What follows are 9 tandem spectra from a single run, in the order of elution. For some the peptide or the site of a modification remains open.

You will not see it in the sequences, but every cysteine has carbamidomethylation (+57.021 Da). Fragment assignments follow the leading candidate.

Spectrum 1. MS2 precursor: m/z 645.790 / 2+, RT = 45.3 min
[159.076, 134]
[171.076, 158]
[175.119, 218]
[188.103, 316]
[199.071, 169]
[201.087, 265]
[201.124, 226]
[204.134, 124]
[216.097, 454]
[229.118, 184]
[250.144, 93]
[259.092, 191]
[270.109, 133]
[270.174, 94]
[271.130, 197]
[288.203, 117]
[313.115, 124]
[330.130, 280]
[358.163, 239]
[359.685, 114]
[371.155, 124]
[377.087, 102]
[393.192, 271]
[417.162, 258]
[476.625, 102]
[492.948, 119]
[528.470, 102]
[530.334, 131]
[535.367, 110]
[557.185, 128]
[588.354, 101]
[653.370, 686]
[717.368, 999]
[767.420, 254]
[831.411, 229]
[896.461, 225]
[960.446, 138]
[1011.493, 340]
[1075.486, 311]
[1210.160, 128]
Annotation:
717.368 → y6
653.370 → y6-CH4SO
216.097 → b2
188.103 → a2
1075.486 → y9
393.192 → y3
831.411 → y7
896.461 → y8-CH4SO
175.119 → y1
199.071 → b2-NH3
960.446 → y8
557.185 → b5-NH3
313.115 → b3-H2O
Plausible peptides:
1. NTDENPNIAM(ox)R [99%]

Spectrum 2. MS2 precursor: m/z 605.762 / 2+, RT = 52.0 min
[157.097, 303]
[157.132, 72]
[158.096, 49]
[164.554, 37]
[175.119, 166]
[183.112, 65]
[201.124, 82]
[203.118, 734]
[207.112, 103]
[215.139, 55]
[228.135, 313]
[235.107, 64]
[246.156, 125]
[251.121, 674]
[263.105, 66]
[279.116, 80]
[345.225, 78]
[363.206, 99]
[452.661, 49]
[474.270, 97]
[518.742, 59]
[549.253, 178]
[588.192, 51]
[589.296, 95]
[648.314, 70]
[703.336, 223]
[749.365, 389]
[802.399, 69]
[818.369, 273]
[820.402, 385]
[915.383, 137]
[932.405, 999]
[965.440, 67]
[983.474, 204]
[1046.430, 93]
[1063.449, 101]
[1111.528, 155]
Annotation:
932.405 → y8
251.121 → a2
818.369 → y7
703.336 → y6
175.119 → y1
915.383 → y8-NH3
246.156 → y2
1063.449 → y9
474.270 → y4
589.296 → y5
1046.430 → y9-NH3
279.116 → b2
345.225 → y3
Plausible peptides:
1. FMNDNDEVAR [99%]

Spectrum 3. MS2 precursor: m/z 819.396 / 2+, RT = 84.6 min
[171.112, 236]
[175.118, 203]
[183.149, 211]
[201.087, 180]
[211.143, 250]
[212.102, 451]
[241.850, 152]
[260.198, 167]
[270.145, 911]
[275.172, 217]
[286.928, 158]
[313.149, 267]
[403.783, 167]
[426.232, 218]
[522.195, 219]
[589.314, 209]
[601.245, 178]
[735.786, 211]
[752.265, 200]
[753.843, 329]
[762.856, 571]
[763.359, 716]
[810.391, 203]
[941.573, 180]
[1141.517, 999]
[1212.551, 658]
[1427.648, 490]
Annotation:
1141.517 → y10
763.359 → y14++ isotope
1212.551 → y11
762.856 → y14++
1427.648 → y13
212.102 → internal PN
753.843 → y14-H2O++
313.149 → internal PNT
211.143 → b2
426.232 → b4
183.149 → a2
589.314 → y5
810.391 → p-H2O++
201.087 → internal AE
260.198 → y2
Plausible peptides:
1. LPNTAGCYTAEEAIK [90%]

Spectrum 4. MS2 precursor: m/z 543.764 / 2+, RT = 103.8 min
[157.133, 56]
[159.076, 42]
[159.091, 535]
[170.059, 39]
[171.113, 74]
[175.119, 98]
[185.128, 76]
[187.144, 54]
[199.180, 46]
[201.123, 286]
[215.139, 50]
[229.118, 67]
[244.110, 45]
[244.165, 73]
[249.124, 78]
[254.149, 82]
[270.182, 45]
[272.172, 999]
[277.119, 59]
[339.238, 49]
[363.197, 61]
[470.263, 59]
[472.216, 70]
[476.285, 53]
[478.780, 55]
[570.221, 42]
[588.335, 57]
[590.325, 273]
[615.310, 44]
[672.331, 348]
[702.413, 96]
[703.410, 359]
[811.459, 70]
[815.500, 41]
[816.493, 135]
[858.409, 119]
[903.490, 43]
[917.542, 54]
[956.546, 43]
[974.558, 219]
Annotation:
272.172 → y2
159.091 → immonium W
672.331 → y6
201.123 → a2
858.409 → y7
175.119 → y1
472.216 → b4
229.118 → b2
244.110 → internal WG
615.310 → y5
Plausible peptides:
1. DLWGVEDPR [98%]

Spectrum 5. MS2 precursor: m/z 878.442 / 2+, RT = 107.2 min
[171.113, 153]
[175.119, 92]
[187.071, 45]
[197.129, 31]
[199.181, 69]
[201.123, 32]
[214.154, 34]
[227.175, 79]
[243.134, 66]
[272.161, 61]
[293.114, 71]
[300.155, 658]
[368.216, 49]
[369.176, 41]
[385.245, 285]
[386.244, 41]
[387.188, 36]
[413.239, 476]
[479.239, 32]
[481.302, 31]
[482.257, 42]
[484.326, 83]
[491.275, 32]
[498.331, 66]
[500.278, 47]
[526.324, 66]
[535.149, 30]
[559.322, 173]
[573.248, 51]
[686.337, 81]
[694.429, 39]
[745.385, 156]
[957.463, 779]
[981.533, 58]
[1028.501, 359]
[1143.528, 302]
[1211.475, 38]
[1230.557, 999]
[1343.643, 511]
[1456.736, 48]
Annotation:
1230.557 → y12
957.463 → y9
300.155 → b3
1343.643 → y13
413.239 → b4
1028.501 → y10
1143.528 → y11
385.245 → a4
559.322 → y5
745.385 → y7
171.113 → b2
175.119 → y1
227.175 → internal II
199.181 → internal II-CO
526.324 → b5
498.331 → a5
243.134 → internal EI
272.161 → a3
1456.736 → y14
187.071 → internal GE
387.188 → internal ISDA
479.239 → y9++
201.123 → internal IS
Plausible peptides:
1. IGEIISDAPDADGEVVR [99%]

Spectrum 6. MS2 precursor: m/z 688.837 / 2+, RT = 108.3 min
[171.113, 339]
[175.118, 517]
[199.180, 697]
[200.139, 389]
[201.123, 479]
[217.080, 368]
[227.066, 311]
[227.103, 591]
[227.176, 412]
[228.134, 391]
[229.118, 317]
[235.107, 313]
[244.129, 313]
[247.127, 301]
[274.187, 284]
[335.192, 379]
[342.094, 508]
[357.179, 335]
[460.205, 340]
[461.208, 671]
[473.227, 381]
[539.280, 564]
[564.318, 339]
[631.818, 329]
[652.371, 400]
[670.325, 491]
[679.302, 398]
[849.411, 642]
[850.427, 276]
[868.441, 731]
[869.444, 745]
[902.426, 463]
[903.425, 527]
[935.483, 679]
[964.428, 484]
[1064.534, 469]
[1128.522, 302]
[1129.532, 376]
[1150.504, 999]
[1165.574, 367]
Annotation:
935.483 → y7
175.118 → y1
1064.534 → y8
1165.574 → y9
564.318 → y4
631.818 → y10++
Plausible peptides:
1. NPTEEEIEFLR [90%]

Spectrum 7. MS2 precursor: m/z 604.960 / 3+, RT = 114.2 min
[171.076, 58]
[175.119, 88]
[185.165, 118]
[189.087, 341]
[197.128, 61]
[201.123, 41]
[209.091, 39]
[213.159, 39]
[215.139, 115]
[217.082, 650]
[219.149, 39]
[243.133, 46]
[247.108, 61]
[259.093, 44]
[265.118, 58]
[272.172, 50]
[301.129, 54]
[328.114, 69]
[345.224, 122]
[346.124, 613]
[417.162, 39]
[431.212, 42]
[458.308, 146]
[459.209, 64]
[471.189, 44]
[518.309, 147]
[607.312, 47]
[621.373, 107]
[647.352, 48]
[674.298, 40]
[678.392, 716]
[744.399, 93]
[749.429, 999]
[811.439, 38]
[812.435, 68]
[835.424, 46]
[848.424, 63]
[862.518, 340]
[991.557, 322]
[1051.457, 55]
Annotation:
518.309 → y4
744.399 → y6
175.119 → y1
265.118 → a2
1051.457 → b8-H2O
272.172 → y2
647.352 → y5
674.298 → b5-H2O
Plausible peptides:
1. EYVYHYVDPEFVPR [70%]

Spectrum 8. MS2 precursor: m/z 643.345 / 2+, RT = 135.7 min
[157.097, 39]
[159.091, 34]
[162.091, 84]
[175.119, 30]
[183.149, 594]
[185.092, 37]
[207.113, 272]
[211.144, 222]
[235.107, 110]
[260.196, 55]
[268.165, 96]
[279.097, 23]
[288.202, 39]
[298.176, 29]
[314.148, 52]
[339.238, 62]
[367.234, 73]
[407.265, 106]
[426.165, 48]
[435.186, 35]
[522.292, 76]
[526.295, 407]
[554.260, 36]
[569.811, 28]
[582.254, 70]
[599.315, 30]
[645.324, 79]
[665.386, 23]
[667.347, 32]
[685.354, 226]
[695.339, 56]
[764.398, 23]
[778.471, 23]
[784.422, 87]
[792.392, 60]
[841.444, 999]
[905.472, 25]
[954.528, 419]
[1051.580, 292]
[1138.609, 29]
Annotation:
841.444 → y7
183.149 → internal PL-CO
954.528 → y8
526.295 → y9++
1051.580 → y9
207.113 → a2
685.354 → y5
211.144 → internal PL
235.107 → b2
407.265 → y3
268.165 → internal PLG
784.422 → y6
645.324 → internal PLGVYD
522.292 → y4
367.234 → internal PLGV
260.196 → y2
314.148 → b3-H2O
426.165 → internal YDF
157.097 → internal GV
185.092 → internal SP
435.186 → internal GVYD
667.347 → y5-H2O
298.176 → internal SPL
1138.609 → y10
569.811 → y10++
764.398 → b7
279.097 → internal YD
Plausible peptides:
1. FSPLGVYDFIK [99%]

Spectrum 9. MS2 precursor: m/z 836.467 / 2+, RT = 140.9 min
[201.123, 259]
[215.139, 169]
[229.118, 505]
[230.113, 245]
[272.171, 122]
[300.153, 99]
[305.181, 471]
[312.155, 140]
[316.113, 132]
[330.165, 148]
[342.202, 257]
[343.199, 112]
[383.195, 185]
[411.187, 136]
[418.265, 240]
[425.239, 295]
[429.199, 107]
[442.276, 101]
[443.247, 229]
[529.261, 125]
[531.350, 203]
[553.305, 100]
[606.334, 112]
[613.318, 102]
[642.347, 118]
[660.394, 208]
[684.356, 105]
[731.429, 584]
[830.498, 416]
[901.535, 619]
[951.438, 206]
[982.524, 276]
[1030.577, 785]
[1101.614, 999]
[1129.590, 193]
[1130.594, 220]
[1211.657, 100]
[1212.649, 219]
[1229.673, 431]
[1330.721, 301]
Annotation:
1101.614 → y11
1030.577 → y10
901.535 → y9
731.429 → y7
229.118 → b2
305.181 → y3
1229.673 → y12
830.498 → y8
1330.721 → y13
425.239 → b4-H2O
201.123 → a2
342.202 → b3
230.113 → internal TQ
418.265 → y4
443.247 → b4
1212.649 → y12-NH3
660.394 → y6
531.350 → y5
215.139 → internal LT
330.165 → internal DLT
312.155 → internal DLT-H2O
642.347 → b6
606.334 → y12-H2O++
343.199 → internal LTQ
1211.657 → y12-H2O
300.153 → internal EAV
Plausible peptides:
1. LDLTQAEAVAELISAK [90%]

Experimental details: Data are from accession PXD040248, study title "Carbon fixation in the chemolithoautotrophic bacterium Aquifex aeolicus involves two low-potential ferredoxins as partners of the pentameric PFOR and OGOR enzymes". The sample derives from Aquifex aeolicus. The sample: strain: VF5; material: cells; medium: SME mineral medium with thiosulfate under H2/CO2; time: late exponential phase; extract: total protein extract (5% SDS), S-Trap digestion. Digestion enzyme: trypsin. Setup: Q Exactive, HCD.